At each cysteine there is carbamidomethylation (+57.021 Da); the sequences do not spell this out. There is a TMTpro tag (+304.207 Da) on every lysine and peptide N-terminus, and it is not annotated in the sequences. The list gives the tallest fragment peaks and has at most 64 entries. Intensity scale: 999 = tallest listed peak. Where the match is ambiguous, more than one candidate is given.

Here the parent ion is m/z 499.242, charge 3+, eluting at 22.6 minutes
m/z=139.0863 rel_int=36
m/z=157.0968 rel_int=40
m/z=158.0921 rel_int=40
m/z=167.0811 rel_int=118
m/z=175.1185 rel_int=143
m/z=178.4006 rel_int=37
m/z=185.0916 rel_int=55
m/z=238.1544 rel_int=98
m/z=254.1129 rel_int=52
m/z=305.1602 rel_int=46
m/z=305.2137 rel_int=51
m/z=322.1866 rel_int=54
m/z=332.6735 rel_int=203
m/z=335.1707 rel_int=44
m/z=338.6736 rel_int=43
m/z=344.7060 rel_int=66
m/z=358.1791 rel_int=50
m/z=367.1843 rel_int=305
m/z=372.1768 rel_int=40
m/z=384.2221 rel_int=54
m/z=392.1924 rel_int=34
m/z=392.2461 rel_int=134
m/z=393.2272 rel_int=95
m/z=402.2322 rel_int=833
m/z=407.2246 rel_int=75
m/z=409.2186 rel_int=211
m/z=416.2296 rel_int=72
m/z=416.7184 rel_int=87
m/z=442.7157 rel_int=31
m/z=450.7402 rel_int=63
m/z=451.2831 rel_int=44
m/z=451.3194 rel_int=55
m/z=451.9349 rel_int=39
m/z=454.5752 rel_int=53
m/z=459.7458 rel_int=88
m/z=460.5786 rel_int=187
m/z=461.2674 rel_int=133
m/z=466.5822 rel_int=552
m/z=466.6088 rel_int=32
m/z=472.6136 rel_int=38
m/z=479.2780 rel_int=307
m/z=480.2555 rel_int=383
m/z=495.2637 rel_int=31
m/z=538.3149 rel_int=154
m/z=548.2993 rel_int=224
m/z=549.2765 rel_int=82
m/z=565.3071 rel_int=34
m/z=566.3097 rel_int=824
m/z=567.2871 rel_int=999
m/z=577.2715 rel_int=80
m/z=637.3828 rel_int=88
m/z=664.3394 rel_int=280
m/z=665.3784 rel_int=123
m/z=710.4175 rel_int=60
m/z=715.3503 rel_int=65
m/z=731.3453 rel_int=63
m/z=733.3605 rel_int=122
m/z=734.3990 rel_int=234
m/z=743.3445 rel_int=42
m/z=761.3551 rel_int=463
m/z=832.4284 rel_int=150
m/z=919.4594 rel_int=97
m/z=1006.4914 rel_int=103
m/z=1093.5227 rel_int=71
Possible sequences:
* SSSVS(ph)PSASFR 99%
Monoisotopic mass: 1494.7040 Da
Explained intensity: 68%
Source protein: Transducin-like enhancer protein 4 (TLE4, Q04727)
Taxon: Homo sapiens
Matched peaks:
* 567.2871 = y5
* 566.3097 = b3
* 466.5822 = p-H3PO4+++
* 480.2555 = y4
* 479.2780 = b2
* 367.1843 = y7-H3PO4++
* 664.3394 = y6
* 734.3990 = b5-H3PO4
* 548.2993 = b3-H2O
* 409.2186 = y3
* 332.6735 = y6++
* 538.3149 = a3
* 832.4284 = y8-H3PO4
* 175.1185 = y1
* 392.2461 = b1
* 461.2674 = b2-H2O
* 665.3784 = b4
* 733.3605 = y7-H3PO4
* 167.0811 = int. PS-H2O
* 1006.4914 = y10-H3PO4
* 919.4594 = y9-H3PO4
* 637.3828 = a4
* 416.7184 = y8-H3PO4++
* 549.2765 = y5-H2O
* 185.0916 = int. PS
* 322.1866 = y2
* 305.2137 = cleaved tag
* 305.1602 = y2-NH3
* 451.2831 = a2
* 158.0921 = y1-NH3
* 157.0968 = int. PS-CO
* 392.1924 = y3-NH3

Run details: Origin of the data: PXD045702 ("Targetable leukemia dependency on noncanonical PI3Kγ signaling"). Source species: Homo sapiens. Conditions of this sample: extract: phosphopeptide enrichment (Fe-NTA). The proteins were cleaved with trypsin. Instrument and fragmentation method: Orbitrap Fusion Lumos, HCD.